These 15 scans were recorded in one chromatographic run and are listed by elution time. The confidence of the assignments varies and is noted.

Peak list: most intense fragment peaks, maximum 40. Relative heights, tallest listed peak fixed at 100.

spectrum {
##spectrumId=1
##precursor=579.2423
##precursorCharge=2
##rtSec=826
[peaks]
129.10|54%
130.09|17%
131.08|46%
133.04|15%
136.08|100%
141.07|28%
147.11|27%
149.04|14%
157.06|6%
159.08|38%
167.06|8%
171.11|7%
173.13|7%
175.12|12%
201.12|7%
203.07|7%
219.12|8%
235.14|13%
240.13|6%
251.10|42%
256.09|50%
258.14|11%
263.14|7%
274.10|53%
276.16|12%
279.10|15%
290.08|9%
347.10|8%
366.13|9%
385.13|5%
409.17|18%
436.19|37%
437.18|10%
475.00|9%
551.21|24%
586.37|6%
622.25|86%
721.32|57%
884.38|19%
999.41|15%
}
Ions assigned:
y1: 147.11
y2: 276.16
y3: 436.19
y4: 551.21
y5: 622.25
y6: 721.32
y7: 884.38
y8: 999.41
b2: 159.08
b3: 274.10
y1-H2O: 129.10
y1-NH3: 130.09
y2-H2O: 258.14
b2-H2O: 141.07
b3-H2O: 256.09
a2: 131.08
internal VA: 171.11
internal SD: 203.07
internal YV-CO: 235.14
internal DY-CO: 251.10
internal YV: 263.14
internal DY: 279.10
internal C[+57.0215]E: 290.08
internal ADC[+57.0215]: 347.10
internal SDY: 366.13
immonium C(cam): 133.04
immonium Y: 136.08
Best hit: ASDYVADC[+57.0215]EK, probability 99%
Bonds covered: 8 of 9

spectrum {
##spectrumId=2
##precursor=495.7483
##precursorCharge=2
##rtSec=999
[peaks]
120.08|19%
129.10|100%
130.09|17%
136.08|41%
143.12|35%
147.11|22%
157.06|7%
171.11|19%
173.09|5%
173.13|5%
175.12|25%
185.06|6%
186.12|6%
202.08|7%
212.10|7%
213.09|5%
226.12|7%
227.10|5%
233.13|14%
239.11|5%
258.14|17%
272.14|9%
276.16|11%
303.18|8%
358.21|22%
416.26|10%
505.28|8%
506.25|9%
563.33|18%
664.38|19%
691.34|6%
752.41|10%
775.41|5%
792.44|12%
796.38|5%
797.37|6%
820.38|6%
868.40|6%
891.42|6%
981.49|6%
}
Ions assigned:
y1: 147.11
y3: 358.21
y4: 505.28
y6: 691.34
y7: 820.38
y8: 891.42
b2: 171.11
y1-H2O: 129.10
y1-NH3: 130.09
a2: 143.12
immonium F: 120.08
Best hit: VAEADFPNK, probability 99%
Bonds covered: 6 of 8

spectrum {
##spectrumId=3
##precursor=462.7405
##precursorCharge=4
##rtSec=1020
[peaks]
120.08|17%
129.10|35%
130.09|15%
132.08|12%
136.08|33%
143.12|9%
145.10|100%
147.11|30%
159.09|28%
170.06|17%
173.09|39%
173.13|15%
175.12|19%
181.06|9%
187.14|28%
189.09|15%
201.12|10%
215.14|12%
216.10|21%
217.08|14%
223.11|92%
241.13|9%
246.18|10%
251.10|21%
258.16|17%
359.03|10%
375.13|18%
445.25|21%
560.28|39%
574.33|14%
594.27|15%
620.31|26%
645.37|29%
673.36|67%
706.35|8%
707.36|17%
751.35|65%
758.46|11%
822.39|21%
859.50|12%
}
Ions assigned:
y1: 175.12
b2: 216.10
immonium Y: 136.08
Best hit: SQVTIEYDDNRRPVR, probability 60%

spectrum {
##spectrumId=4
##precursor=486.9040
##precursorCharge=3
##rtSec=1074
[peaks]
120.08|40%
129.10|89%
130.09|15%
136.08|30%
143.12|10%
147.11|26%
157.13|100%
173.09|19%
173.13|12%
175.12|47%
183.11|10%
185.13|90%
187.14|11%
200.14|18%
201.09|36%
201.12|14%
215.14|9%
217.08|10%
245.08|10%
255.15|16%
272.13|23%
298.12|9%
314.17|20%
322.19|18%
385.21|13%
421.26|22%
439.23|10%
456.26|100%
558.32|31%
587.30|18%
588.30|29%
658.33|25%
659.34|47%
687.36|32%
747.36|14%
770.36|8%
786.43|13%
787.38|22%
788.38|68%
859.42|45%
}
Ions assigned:
y1: 175.12
y2: 322.19
y3: 421.26
y4: 558.32
y5: 687.36
y6: 786.43
immonium F: 120.08
Best hit: KDEGDQVEHVFR, probability 99%
Bonds covered: 6 of 11
Probable second peptide in the scan: LAEAMPSPR, charge 2, m/z 486.25; its peaks: b2 185.13, b3 314.17, b4 385.21, y4 456.26, y5 587.30, y6 658.33, y7 787.38

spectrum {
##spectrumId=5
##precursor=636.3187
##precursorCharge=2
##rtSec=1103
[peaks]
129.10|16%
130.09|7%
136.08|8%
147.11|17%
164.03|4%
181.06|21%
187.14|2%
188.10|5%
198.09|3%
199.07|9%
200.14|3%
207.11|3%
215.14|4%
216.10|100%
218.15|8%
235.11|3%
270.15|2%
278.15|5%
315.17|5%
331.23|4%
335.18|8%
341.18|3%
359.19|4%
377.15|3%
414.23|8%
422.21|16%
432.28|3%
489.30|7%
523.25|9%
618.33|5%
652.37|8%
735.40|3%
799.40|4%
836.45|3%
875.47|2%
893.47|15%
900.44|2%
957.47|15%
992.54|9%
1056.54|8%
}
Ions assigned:
y1: 147.11
y2: 218.15
y3: 331.23
y4: 432.28
y5: 489.30
y6: 652.37
y7: 799.40
y8: 900.44
y9: 957.47
y10: 1056.54
b2: 216.10
b3: 315.17
y1-H2O: 129.10
y1-NH3: 130.09
y2-H2O: 200.14
y7-CH4SO: 735.40
y8-CH4SO: 836.45
y9-CH4SO: 893.47
y10-CH4SO: 992.54
b2-H2O: 198.09
b2-NH3: 199.07
a2: 188.10
internal TL-CO: 187.14
internal TL: 215.14
immonium Y: 136.08
Best hit: SQVGTM[+15.9949]YGTLAK, probability 99%
Bonds covered: 10 of 11

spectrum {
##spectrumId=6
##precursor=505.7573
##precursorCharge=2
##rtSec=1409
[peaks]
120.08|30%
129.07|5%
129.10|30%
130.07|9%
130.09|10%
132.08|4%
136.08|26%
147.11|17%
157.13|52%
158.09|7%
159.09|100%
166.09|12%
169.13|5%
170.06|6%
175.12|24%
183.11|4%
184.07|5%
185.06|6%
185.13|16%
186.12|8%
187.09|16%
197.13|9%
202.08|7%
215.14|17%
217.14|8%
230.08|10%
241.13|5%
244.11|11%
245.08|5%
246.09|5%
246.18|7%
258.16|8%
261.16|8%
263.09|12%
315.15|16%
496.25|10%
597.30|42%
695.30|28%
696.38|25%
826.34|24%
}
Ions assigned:
y1: 175.12
y4: 496.25
y5: 597.30
y6: 696.38
b2: 129.07
b3: 315.15
y1-NH3: 158.09
immonium Y: 136.08
immonium W: 159.09
Best hit: AGWVTTYGR, probability 99%
Bonds covered: 5 of 8

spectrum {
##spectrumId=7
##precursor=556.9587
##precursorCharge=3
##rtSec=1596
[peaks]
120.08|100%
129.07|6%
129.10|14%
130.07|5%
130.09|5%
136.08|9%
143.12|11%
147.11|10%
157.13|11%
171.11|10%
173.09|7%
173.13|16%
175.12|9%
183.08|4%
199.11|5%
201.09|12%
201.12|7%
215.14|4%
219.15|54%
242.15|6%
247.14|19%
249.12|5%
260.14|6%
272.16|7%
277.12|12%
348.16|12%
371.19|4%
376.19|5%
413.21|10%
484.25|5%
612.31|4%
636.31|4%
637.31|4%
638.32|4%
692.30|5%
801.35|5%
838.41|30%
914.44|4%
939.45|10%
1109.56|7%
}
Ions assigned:
y1: 147.11
y3: 413.21
y4: 484.25
y5: 612.31
y7: 838.41
y8: 939.45
y10: 1109.56
b2: 247.14
b3: 376.19
y1-H2O: 129.10
y1-NH3: 130.09
a2: 219.15
internal IG-CO: 143.12
internal IG: 171.11
internal EA-CO: 173.09
internal EA-H2O: 183.08
internal TP: 199.11
internal EA: 201.09
internal LT: 215.14
internal AIG: 242.15
internal FE-CO: 249.12
internal GLT: 272.16
internal FE: 277.12
internal FEA: 348.16
internal EAIG: 371.19
internal PEQAHE: 692.30
immonium F: 120.08
Best hit: VFEAIGLTPEQAHEK, probability 99%
Bonds covered: 9 of 14

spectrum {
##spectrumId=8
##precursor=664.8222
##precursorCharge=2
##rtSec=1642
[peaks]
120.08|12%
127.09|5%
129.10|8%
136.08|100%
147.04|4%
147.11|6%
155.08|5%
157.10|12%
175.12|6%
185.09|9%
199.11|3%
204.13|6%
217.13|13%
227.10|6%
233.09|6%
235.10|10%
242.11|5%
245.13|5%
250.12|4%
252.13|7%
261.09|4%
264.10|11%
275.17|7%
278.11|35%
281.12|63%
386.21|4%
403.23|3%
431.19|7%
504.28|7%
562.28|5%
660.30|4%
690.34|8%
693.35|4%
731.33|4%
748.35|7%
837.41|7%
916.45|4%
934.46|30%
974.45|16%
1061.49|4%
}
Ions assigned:
y1: 175.12
y4: 562.28
y5: 748.35
y7: 974.45
y8: 1061.49
y5-NH3: 731.33
Best hit: IGPSPEWMQQR, probability 90%
Bonds covered: 5 of 10

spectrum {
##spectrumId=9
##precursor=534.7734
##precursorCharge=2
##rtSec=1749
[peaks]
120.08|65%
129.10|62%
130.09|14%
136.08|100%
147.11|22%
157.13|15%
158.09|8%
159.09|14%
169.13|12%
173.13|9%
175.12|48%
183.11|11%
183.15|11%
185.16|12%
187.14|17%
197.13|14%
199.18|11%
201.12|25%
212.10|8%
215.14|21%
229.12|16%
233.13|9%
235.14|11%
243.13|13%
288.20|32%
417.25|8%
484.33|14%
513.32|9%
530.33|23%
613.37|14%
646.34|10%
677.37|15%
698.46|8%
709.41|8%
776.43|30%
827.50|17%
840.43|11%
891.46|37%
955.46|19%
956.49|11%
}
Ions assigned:
y1: 175.12
y2: 288.20
y3: 417.25
y4: 530.33
y5: 677.37
y6: 840.43
y7: 955.46
b2: 229.12
y1-NH3: 158.09
y6-CH4SO: 776.43
y7-CH4SO: 891.46
a2: 201.12
immonium Y: 136.08
Best hit: IDYM[+15.9949]LELR, probability 99%
Bonds covered: 7 of 7

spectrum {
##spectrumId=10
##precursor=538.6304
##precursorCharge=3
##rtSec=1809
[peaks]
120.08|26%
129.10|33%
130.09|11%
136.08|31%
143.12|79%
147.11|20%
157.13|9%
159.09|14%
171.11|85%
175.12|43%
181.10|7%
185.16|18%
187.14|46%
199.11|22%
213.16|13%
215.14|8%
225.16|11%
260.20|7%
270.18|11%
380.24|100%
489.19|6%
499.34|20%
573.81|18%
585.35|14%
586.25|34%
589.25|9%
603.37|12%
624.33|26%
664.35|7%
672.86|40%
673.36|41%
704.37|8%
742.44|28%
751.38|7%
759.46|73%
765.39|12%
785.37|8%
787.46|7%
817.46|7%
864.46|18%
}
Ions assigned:
y1: 175.12
y6: 759.46
y6++: 380.24
y10++: 573.81
y11++: 624.33
y12++: 672.86
b2: 171.11
b3: 270.18
y6-NH3: 742.44
y12-NH3++: 664.35
a2: 143.12
internal PT-H2O: 181.10
internal LV-CO: 185.16
internal PT: 199.11
internal LV: 213.16
internal PFALR: 585.35
internal PTGSQD: 586.25
immonium F: 120.08
y12++ isotope: 673.36
Best hit: GLVPTGSQDPFALRR, probability 90%
Bonds covered: 6 of 14

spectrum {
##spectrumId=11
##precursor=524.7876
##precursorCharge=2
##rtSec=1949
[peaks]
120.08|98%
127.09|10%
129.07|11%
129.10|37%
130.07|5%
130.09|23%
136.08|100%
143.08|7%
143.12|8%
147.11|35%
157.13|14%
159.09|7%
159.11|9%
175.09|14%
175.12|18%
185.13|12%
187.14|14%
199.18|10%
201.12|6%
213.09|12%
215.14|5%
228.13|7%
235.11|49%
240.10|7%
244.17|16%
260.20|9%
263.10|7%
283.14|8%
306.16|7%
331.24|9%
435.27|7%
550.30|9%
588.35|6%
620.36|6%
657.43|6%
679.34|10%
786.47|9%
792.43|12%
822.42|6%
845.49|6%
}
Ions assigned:
y1: 147.11
y2: 260.20
y3: 331.24
y6: 657.43
y7: 786.47
b2: 263.10
y1-H2O: 129.10
y1-NH3: 130.09
a2: 235.11
immonium F: 120.08
Best hit: DFENIVAIK, probability 99%
Bonds covered: 5 of 8

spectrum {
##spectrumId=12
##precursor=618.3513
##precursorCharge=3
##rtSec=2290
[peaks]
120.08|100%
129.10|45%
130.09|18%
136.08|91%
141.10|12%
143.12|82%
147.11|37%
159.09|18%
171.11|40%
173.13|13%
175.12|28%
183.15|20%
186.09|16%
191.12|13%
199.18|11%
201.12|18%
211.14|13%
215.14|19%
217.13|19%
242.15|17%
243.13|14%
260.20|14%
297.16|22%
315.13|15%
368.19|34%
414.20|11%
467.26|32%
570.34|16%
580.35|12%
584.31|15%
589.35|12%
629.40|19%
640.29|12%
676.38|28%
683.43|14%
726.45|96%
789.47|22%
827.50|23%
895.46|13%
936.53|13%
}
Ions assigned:
y1: 147.11
y2: 260.20
y6: 629.40
y7: 726.45
y8: 827.50
b2: 171.11
b6: 584.31
y1-H2O: 129.10
y1-NH3: 130.09
b9-H2O: 895.46
a2: 143.12
internal PAQ: 297.16
internal GQE: 315.13
internal PAQA: 368.19
internal VGQE: 414.20
internal PAQAV: 467.26
internal PAQAVI: 580.35
Best hit: AVGQEVLESLTPAQAVIK, probability 90%
Bonds covered: 7 of 17

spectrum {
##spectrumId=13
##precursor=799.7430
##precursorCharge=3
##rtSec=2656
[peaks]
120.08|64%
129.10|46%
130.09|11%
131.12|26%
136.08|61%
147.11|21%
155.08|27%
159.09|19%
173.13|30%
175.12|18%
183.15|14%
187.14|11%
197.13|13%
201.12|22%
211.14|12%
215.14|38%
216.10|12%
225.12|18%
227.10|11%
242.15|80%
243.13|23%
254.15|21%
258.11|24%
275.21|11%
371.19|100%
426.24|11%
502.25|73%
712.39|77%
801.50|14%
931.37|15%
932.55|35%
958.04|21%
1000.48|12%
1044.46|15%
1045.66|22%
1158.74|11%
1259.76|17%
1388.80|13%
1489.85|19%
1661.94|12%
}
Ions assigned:
y1: 147.11
y4: 502.25
y6: 712.39
b2: 243.13
b8: 931.37
b9: 1044.46
y1-H2O: 129.10
y1-NH3: 130.09
b2-H2O: 225.12
a2: 215.14
internal NTIP: 426.24
Best hit: IEDSPMEELIVTNTIPLPEEK, probability 90%
Bonds covered: 6 of 20

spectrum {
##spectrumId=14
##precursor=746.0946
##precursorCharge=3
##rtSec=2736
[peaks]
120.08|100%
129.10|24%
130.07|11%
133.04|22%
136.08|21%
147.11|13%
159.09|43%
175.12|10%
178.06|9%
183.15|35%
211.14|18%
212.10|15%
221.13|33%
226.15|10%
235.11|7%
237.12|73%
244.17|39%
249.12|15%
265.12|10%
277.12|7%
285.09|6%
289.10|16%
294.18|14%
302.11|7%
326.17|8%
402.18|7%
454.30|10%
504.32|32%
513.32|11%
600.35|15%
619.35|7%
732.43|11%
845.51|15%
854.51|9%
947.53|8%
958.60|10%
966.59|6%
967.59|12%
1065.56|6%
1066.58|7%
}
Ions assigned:
y1: 175.12
y4: 513.32
y5: 600.35
y8: 947.53
b2: 226.15
internal PID: 326.17
immonium F: 120.08
Best hit: KPDQVIGIIPIDSIFSPIQR, probability 90%
Bonds covered: 5 of 19

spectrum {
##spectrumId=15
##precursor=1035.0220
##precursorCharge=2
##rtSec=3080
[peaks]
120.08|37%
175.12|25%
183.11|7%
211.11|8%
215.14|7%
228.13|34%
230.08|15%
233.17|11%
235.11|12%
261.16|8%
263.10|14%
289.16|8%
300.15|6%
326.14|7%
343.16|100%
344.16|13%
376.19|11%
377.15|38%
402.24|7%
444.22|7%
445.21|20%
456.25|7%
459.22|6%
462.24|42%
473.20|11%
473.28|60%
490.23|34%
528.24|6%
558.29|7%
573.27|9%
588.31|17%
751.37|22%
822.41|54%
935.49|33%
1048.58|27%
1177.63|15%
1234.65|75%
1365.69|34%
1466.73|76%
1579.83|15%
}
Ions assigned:
y1: 175.12
y2: 289.16
y3: 402.24
y4: 473.28
y5: 588.31
y6: 751.37
y7: 822.41
y8: 935.49
y9: 1048.58
y10: 1177.63
y11: 1234.65
y12: 1365.69
y13: 1466.73
y14: 1579.83
b2: 228.13
b3: 343.16
b4: 490.23
b2-NH3: 211.11
b3-NH3: 326.14
b4-NH3: 473.20
a4: 462.24
internal IT: 215.14
internal ND: 230.08
internal FI-CO: 233.17
internal AY: 235.11
internal FI: 261.16
internal DF: 263.10
internal GEL: 300.15
internal DFI: 376.19
internal NDF: 377.15
immonium F: 120.08
Best hit: LNDFITMGELIAYDALNR, probability 99%
Bonds covered: 16 of 17

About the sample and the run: Protein digestion was performed with trypsin. The instrument in this experiment was Q Exactive HF; ions were fragmented by HCD.